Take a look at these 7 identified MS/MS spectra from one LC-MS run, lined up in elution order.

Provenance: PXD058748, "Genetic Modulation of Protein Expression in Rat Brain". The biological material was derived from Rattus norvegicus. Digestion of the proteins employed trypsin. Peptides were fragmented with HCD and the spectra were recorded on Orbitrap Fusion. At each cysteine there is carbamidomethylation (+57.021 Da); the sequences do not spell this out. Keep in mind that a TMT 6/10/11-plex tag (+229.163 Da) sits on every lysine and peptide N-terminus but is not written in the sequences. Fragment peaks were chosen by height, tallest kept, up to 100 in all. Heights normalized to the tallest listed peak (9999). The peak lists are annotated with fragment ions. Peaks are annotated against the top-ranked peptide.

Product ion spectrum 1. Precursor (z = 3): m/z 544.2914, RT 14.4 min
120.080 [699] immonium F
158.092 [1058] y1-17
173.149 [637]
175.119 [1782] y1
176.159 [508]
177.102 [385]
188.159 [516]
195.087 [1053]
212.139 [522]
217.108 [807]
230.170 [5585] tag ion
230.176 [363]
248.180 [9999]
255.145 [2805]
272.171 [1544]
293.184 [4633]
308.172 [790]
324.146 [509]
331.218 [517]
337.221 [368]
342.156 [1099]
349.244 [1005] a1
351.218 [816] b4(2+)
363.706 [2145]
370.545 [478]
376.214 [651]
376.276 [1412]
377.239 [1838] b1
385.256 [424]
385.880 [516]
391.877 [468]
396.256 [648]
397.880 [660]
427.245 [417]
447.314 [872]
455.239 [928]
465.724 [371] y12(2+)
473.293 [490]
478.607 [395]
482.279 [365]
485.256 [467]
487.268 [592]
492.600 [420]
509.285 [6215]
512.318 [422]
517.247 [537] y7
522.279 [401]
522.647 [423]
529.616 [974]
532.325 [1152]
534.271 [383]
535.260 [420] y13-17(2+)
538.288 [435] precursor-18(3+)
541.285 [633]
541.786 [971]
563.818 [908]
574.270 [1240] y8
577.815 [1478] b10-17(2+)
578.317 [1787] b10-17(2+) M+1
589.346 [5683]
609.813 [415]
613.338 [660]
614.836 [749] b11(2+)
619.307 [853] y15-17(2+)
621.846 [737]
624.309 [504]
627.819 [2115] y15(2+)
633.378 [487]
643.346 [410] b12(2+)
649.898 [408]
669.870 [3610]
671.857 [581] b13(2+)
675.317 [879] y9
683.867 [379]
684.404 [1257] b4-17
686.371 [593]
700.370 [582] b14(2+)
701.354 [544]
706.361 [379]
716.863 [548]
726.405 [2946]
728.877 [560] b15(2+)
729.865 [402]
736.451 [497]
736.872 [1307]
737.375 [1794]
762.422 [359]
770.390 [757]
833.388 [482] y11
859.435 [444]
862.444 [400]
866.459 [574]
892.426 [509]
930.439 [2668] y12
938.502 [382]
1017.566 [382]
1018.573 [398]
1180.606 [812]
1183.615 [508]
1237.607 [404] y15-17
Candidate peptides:
1. FPARPGTTGGGGGGGR | 99%

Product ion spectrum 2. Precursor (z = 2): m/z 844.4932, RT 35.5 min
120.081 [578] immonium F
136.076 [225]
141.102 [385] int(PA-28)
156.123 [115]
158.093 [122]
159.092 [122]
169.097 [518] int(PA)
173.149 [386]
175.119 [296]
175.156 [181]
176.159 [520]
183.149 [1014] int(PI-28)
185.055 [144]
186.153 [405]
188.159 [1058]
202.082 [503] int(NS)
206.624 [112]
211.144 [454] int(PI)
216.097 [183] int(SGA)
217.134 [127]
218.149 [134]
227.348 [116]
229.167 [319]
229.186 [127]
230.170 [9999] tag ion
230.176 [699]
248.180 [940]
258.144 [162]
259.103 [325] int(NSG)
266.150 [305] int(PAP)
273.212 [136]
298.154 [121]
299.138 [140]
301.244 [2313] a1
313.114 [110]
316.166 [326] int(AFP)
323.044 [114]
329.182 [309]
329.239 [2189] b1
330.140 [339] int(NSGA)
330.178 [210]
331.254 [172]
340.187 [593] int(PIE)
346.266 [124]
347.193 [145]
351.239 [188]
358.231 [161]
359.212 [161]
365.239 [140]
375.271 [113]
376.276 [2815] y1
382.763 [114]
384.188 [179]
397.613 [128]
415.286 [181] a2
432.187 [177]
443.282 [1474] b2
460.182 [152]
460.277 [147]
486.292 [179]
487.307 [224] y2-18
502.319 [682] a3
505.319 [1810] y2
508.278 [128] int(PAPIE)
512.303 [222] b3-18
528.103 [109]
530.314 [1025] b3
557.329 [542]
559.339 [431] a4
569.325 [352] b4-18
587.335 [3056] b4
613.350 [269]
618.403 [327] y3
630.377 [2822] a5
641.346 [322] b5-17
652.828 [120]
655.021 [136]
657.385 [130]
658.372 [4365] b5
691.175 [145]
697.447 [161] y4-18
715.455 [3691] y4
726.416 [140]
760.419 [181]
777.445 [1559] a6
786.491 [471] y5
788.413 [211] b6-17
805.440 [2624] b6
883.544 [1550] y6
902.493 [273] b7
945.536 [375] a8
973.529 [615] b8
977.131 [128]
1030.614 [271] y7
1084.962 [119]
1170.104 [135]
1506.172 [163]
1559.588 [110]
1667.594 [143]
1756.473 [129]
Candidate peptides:
1. VNSGAFPAPIEK | 99%

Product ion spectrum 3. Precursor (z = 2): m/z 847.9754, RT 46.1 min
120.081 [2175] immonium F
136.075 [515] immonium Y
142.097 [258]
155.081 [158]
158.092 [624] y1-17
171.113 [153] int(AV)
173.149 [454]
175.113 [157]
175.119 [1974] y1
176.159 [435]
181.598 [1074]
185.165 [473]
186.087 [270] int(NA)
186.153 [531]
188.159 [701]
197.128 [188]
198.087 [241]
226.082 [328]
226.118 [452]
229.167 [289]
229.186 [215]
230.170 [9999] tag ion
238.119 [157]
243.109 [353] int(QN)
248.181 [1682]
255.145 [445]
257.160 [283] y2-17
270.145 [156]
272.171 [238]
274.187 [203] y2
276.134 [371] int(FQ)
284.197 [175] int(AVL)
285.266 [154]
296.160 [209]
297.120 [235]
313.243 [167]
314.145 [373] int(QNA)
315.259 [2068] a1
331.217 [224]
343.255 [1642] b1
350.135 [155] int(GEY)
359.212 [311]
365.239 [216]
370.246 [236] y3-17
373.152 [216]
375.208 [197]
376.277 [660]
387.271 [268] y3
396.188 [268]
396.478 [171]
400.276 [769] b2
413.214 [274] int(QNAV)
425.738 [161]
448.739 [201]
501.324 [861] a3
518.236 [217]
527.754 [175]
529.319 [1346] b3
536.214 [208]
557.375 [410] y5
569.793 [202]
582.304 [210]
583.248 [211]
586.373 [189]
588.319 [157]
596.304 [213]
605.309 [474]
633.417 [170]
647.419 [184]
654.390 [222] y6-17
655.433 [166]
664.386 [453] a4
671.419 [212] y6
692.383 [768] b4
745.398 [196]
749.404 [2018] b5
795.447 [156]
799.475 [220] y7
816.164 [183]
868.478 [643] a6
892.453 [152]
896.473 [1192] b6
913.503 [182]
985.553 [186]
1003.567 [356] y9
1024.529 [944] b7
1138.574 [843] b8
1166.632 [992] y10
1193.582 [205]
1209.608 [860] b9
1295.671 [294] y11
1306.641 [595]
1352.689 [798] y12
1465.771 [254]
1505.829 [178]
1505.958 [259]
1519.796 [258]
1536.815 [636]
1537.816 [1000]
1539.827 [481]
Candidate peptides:
1. LGEYGFQNAVLVR | 99%

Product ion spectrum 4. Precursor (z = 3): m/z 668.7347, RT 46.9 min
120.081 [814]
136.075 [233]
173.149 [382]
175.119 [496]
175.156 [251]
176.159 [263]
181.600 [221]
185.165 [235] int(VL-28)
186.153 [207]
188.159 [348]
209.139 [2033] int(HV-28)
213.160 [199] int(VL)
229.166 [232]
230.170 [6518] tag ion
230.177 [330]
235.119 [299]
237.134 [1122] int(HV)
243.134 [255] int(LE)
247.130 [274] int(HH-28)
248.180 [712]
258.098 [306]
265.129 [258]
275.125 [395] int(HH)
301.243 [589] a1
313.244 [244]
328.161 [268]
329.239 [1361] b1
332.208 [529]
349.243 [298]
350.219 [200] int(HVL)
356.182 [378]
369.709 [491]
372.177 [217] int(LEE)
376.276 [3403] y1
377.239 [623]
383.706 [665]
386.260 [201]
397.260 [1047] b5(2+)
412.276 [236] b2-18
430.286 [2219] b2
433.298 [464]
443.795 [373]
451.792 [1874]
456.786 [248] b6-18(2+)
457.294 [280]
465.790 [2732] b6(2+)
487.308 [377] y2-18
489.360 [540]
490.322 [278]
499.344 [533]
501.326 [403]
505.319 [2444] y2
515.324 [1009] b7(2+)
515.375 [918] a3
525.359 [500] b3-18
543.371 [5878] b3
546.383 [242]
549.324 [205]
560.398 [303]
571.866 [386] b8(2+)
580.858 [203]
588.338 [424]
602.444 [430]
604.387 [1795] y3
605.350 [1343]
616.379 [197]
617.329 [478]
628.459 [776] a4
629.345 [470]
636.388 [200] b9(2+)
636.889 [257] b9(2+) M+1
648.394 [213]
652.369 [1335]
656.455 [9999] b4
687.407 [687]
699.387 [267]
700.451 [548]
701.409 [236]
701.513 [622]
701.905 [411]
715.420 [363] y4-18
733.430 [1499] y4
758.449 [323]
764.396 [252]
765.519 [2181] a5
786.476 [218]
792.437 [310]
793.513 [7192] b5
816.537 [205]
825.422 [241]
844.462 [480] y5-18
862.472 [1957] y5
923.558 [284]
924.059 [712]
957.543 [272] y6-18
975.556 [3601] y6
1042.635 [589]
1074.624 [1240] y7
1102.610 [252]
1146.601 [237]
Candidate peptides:
1. VTLLHHVLEEVEK | 99%

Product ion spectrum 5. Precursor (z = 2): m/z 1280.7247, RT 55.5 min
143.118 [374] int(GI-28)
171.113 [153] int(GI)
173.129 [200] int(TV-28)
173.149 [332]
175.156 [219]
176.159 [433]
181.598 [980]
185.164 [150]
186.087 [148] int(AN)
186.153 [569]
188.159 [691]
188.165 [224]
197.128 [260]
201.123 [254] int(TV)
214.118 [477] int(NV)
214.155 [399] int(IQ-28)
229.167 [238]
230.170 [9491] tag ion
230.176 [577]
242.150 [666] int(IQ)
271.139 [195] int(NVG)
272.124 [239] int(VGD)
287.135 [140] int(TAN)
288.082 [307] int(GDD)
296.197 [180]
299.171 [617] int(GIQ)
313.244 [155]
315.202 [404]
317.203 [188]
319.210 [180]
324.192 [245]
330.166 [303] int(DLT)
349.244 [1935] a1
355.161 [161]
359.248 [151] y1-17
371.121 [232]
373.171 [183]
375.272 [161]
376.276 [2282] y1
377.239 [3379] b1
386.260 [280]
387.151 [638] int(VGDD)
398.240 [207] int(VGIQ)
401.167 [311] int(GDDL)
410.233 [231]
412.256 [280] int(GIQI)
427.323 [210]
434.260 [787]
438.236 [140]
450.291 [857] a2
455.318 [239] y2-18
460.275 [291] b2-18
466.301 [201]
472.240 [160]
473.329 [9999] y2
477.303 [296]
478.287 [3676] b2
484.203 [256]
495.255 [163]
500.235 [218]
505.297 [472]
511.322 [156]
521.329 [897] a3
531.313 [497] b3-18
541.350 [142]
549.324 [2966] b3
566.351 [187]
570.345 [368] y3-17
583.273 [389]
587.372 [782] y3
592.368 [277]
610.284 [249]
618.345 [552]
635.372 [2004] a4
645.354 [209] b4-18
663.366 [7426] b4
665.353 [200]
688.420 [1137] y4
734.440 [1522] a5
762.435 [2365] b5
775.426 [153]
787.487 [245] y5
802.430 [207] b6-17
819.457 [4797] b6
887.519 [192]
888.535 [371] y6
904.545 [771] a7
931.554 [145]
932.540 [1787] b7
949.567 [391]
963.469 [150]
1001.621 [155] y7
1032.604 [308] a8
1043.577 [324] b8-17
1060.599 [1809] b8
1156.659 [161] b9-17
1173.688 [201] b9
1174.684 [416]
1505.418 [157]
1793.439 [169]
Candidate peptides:
1. FTANVGIQIVGDDLTVTNPK | 99%

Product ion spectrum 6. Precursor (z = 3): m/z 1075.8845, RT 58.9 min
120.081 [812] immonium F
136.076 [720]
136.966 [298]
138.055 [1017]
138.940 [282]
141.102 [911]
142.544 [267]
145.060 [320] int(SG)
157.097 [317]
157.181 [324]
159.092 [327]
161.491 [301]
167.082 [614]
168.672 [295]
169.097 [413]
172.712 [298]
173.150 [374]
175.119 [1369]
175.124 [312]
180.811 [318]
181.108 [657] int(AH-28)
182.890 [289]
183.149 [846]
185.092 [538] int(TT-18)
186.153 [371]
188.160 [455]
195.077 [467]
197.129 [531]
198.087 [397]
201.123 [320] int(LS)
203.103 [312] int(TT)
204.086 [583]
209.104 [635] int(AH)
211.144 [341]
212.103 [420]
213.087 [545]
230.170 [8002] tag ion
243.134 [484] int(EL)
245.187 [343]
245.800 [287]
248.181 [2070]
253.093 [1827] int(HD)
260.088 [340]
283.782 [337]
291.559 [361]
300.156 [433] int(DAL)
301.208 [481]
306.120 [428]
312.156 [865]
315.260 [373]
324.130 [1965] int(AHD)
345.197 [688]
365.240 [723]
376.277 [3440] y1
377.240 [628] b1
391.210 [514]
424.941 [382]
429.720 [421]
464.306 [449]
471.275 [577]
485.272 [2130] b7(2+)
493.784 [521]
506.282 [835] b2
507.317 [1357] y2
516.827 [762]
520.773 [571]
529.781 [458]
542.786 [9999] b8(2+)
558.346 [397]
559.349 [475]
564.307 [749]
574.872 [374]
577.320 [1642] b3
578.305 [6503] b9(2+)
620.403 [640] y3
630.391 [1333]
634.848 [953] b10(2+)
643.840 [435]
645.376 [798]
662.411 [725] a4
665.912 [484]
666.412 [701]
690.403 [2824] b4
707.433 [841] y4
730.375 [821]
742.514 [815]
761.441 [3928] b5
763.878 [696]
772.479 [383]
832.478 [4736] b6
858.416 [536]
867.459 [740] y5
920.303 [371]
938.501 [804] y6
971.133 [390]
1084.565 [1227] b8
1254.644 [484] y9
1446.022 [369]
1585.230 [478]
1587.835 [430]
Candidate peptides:
1. FEALAAHDALVELSGAM(ox)NTTACSLMK | 99%

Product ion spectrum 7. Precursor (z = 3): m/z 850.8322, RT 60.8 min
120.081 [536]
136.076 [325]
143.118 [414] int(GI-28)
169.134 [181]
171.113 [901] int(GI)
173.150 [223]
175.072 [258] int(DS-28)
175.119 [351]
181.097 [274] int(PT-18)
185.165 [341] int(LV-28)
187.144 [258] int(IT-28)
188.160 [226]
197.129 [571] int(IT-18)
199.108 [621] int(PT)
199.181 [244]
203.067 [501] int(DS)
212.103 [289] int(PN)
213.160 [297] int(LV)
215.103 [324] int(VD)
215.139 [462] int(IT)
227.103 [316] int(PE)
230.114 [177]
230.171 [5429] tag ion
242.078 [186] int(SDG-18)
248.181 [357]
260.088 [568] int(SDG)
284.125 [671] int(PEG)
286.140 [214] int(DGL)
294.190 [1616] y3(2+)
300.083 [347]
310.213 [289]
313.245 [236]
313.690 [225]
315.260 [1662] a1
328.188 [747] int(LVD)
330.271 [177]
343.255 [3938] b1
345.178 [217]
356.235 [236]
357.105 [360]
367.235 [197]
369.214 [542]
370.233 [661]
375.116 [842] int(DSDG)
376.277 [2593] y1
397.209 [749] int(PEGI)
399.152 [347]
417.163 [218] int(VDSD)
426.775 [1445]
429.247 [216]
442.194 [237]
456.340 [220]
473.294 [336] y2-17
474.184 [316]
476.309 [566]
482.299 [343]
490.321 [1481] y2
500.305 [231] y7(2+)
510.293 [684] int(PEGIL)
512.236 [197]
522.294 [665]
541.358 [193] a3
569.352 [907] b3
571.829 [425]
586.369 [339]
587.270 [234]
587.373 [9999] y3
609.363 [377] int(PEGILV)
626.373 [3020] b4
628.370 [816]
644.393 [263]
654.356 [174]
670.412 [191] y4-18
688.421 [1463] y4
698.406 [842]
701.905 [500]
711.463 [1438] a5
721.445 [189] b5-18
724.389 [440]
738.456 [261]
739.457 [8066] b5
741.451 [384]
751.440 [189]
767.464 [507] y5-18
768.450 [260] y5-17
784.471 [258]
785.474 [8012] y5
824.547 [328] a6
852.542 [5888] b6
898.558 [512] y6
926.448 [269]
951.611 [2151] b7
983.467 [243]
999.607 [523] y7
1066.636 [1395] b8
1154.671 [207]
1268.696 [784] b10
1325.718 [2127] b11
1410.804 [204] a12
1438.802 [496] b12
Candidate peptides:
1. IPEGILVDSDGLITIPTPNK | 99%